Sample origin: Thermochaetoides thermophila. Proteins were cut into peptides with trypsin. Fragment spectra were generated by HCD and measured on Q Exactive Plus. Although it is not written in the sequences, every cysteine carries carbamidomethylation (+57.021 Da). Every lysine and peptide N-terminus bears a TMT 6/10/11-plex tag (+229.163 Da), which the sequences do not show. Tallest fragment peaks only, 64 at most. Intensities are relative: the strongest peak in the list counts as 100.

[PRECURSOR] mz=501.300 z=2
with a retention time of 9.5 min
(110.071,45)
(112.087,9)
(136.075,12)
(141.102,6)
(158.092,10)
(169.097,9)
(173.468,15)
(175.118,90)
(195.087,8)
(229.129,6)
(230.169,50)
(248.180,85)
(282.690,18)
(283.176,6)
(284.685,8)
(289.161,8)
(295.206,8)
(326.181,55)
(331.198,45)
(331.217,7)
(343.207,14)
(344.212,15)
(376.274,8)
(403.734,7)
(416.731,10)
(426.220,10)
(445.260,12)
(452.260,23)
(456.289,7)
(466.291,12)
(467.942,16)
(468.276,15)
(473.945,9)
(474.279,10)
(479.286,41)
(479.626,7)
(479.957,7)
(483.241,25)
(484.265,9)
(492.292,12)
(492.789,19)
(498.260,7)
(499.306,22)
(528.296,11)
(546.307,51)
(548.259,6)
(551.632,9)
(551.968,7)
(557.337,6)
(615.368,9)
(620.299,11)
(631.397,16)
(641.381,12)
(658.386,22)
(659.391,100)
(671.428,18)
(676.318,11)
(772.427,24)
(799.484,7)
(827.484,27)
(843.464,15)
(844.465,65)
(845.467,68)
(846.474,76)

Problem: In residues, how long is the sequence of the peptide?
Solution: 7 residues long.

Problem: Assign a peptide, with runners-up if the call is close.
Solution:
#1 NTTLPAR - 95%

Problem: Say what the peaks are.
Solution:
ion	m/z
R-NH3 immonium	112.087
y1-NH3	158.092
y1	175.118
y2-NH3	229.129
intact tag	230.169
y3-NH3	326.181
y3	343.207
b1	344.212
b2	445.260
y4	456.289
precursor-H2O++	492.292
precursor-NH3++	492.789
b3-H2O	528.296
b3	546.307
y5	557.337
a4	631.397
b4-H2O	641.381
y6	658.386
b4	659.391
a6	799.484
b6	827.484

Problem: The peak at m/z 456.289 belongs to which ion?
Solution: Assignment for m/z 456.289: y4, i.e. the last 4 residues (LPAR), charge 1+.

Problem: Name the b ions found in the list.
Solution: b1, b2, b3, b4 and b6.

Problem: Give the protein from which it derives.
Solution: Putative mitochondrial 40s ribosomal protein (CTHT_0014780, G0S1T8, Chaetomium thermophilum), residues 45 to 51.

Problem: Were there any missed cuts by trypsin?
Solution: None present.